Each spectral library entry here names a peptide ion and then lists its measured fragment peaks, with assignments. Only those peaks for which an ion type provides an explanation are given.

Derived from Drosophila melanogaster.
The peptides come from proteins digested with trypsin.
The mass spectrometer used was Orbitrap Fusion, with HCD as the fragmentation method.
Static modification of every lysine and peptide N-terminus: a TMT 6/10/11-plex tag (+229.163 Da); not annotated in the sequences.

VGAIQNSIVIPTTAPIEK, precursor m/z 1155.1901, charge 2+
230.169	65	whole tag
242.149	3	int(IQ)
243.108	3	int(QN)
282.144	4	int(PTT-H2O)
297.154	3	int(NSI-H2O)
300.154	2	int(PTT)
301.243	14	a1
315.165	4	int(NSI)
329.237	20	b1
340.185	4	int(PIE)
371.191	5	int(PTTA)
376.274	39	y1
386.258	17	b2
414.233	3	int(NSIV)
429.301	15	a3
443.222	2	int(IQNS)
457.295	55	b3
505.316	28	y2
542.384	15	a4
570.379	34	b4
618.400	3	y3
670.443	8	a5
697.441	3	y4-H2O
698.437	27	b5
715.453	100	y4
784.485	4	a6
786.490	20	y5
812.480	26	b6
871.517	8	a7
881.501	8	b7-H2O
887.537	12	y6
899.512	40	b7
984.602	15	a8
988.583	4	y7
989.586	4	y7+i
994.584	11	b8-H2O
1012.596	44	b8
1067.621	6	y8-H2O
1083.669	5	a9
1085.636	70	y8
1094.638	5	b9-NH3
1111.663	57	b9
1146.679	3	prec-NH3^2
1196.748	3	a10
1198.718	13	y9
1207.719	5	b10-NH3
1224.747	30	b10
1225.749	31	b10+i
1297.785	5	y10
Estimated confidence: very strong

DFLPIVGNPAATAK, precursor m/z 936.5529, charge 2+
183.149	75	int(LP-CO)
211.144	40	int(LP)
230.170	43	whole tag
310.212	11	int(PIV)
345.196	53	b1
376.275	55	y1
447.312	22	y2
464.269	35	a2
481.276	6	int(PIVGN)
492.264	100	b2
548.359	26	y3
577.353	36	a3
587.338	3	b3-H2O
605.348	99	b3
619.397	25	y4
690.433	5	y5
702.401	19	b4
769.476	5	y6-H2O
787.486	78	y6
815.485	32	b5
886.559	4	a6
901.529	9	y7
914.554	16	b6
958.550	31	y8
971.574	8	b7
1057.619	23	y9
1085.617	16	b8
1170.702	4	y10
1250.734	3	y11-NH3
1267.754	37	y11
Estimated confidence: very strong

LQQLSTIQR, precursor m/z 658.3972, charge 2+
158.092	9	y1-NH3
175.119	60	y1
230.170	100	whole tag
242.149	7	int(QL)
257.124	6	int(QQ)
286.150	22	y2-NH3
303.177	8	y2
315.258	25	a1
343.253	32	b1
399.234	6	y3-NH3
416.260	25	y3
471.311	25	b2
571.375	6	a3
599.370	40	b3
604.340	14	y5
649.392	10	prec-H2O^2
649.886	11	prec-NH3^2
712.454	24	b4
717.423	14	y6
781.475	8	b5-H2O
799.486	21	b5
845.482	15	y7
872.539	7	a6
882.523	24	b6-H2O
900.533	33	b6
956.514	8	y8-NH3
973.540	40	y8
995.606	7	b7-H2O
1013.616	11	b7
Estimated confidence: very strong

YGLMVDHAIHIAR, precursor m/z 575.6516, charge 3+
136.076	10	Imm-Y
158.092	6	y1-NH3
175.119	38	y1
181.108	6	int(HA-CO)
209.103	12	int(HA)
223.155	15	int(IH-CO)
225.098	9	int(DH-CO)
230.170	52	whole tag
246.155	13	y2
248.653	8	y4^2
251.150	26	int(IH)
253.092	10	int(DH)
322.186	19	int(HAI)
324.129	6	int(DHA)
359.239	16	y3
364.233	7	int(IHI)
393.233	11	b1
409.242	14	y7^2
435.270	7	int(AIHI)
450.254	26	b2
478.285	14	y4-H2O
479.271	9	y4-NH3
496.298	52	y4
514.264	5	b7-H2O^2
514.766	6	b7-H2O^2+i
523.269	25	b7^2
523.771	28	b7^2+i
535.343	19	a3
558.787	10	b8^2
563.338	70	b3
609.382	58	y5
666.383	8	a4
680.419	65	y6
694.378	57	b4
793.446	16	b5
817.478	21	y7
908.473	100	b6
932.504	17	y8
1031.573	5	y9
Estimated confidence: very strong